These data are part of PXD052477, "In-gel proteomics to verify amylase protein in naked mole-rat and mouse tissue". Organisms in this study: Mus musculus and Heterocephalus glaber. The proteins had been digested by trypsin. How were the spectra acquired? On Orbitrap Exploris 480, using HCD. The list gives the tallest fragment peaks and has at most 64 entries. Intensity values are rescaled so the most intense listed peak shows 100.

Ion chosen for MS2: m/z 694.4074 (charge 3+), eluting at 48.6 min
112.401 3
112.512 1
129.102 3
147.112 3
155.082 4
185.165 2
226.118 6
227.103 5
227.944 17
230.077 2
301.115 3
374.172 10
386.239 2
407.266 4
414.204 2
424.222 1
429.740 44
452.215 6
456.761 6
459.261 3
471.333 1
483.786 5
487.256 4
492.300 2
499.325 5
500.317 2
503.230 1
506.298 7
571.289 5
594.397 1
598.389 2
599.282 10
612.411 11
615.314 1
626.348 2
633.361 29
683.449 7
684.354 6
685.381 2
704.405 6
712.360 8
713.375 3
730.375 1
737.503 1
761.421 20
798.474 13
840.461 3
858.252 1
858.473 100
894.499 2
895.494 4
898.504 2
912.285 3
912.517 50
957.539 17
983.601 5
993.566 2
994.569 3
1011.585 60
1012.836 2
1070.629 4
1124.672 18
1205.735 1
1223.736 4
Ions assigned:
mz,ion
147.112,y1
407.266,y3
633.361,y5
704.405,y6
761.421,y7
858.473,y8
429.740,y8^2+
957.539,y9
1070.629,y10
386.239,b4
499.325,b5
612.411,b6
683.449,b7
798.474,b8
912.517,b9
456.761,b9^2+
1011.585,b10
506.298,b10^2+
1124.672,b11
1223.736,b12
129.102,y1-18
840.461,y8-18
594.397,b6-18
894.499,b9-18
895.494,b9-17
993.566,b10-18
994.569,b10-17
1205.735,b12-18
471.333,a5
155.082,int PG
226.118,int PGA
227.103,int PE
230.077,int DN
301.115,int ADN
374.172,int PEF
452.215,int PGAPE
487.256,int PEFL
599.282,int PGAPEF
Best match: KGTVLLADNVIVPGAPEFLK
Assignment confidence: firm
Lower-ranked matches: none close
Modified residues: none
Chemical formula: C97H161N23O27
Error: +3.4 ppm
Measured neutral mass: 2080.200 Da
Residues whose order the peaks leave open: K1-V4, P16-E17, F18-L19